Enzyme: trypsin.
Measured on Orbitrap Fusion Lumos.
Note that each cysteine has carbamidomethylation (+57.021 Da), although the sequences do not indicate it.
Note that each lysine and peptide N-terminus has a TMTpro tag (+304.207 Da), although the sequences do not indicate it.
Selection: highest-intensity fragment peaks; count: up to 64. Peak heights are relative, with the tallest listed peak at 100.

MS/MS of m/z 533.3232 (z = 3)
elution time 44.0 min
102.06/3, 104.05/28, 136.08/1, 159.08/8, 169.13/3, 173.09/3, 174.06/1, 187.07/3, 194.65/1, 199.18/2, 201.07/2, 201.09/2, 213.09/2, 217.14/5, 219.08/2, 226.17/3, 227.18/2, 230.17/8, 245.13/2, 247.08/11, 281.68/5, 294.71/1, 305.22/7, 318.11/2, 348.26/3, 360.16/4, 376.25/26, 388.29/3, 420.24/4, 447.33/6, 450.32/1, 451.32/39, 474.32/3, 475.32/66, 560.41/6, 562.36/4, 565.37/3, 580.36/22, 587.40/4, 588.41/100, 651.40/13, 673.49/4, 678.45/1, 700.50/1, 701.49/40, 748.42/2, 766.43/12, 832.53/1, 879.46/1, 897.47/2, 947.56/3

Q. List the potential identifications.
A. AVLLMDAEK
How sure: very strong

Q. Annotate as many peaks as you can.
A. 102.06 = imm. E | 104.05 = imm. M | 159.08 = internal-DA-CO | 173.09 = internal-AE-CO | 187.07 = internal-DA | 199.18 = internal-LL-CO | 201.09 = internal-AE | 217.14 = internal-LM-CO | 219.08 = internal-MD-CO | 226.17 = y1++ | 227.18 = internal-LL | 245.13 = internal-LM | 247.08 = internal-MD | 281.68 = y2-H2O++ | 305.22 = tag ion | 318.11 = internal-MDA | 348.26 = a1+ | 360.16 = internal-LMD | 376.25 = b1+ | 447.33 = a2+ | 451.32 = y1+ | 475.32 = b2+ | 560.41 = a3+ | 562.36 = y2-H2O+ | 580.36 = y2+ | 588.41 = b3+ | 651.40 = y3+ | 673.49 = a4+ | 701.49 = b4+ | 748.42 = y4-H2O+ | 766.43 = y4+ | 832.53 = b5+ | 879.46 = y5-H2O+ | 897.47 = y5+ | 947.56 = b6+